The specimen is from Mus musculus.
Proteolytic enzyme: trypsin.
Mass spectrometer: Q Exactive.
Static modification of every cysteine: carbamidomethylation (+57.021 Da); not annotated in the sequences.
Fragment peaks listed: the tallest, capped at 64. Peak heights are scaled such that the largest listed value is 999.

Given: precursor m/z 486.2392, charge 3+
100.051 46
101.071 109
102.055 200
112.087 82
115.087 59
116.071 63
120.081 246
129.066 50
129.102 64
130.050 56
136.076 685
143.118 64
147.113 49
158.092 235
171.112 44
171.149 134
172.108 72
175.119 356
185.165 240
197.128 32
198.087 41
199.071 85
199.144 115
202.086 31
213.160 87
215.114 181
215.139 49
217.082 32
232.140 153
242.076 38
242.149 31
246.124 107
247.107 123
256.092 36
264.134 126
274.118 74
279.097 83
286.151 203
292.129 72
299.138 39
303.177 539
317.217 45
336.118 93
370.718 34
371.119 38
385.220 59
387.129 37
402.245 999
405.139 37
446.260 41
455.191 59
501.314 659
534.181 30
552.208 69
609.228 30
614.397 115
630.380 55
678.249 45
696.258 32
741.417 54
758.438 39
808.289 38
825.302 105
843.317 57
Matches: {"QYYDGSEIVVAGR": "99%"}
Modifications: none
Elemental formula: C64H97N17O22
Calculated mass: 1455.6994 Da
Mass error: -2.5 ppm
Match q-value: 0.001
Protein: Inter-alpha-trypsin inhibitor heavy chain H1 (Itih1, Q61702)
Protein positions: 499-511
Species: Mus musculus
Precursor neutral mass: 1455.696 Da
Peak labels: a1 = 101.071, E immonium = 102.055, R-NH3 immonium = 112.087, int. AG = 129.066, Y immonium = 136.076, int. VA-CO = 143.118, y1-NH3 = 158.092, int. VA = 171.112, int. VV-CO = 171.149, y1 = 175.119, int. IV-CO = 185.165, int. SE-H2O = 199.071, int. VV = 199.144, int. IV = 213.160, y2-NH3 = 215.114, int. SE = 217.082, y2 = 232.140, a2 = 264.134, b2-H2O = 274.118, int. YD = 279.097, y3-NH3 = 286.151, b2 = 292.129, y3 = 303.177, int. YDG = 336.118, y4-NH3 = 385.220, y4 = 402.245, b3 = 455.191, y5 = 501.314, b4-H2O = 552.208, b5-H2O = 609.228, y6 = 614.397, b6-H2O = 696.258, b7-H2O = 825.302, b7 = 843.317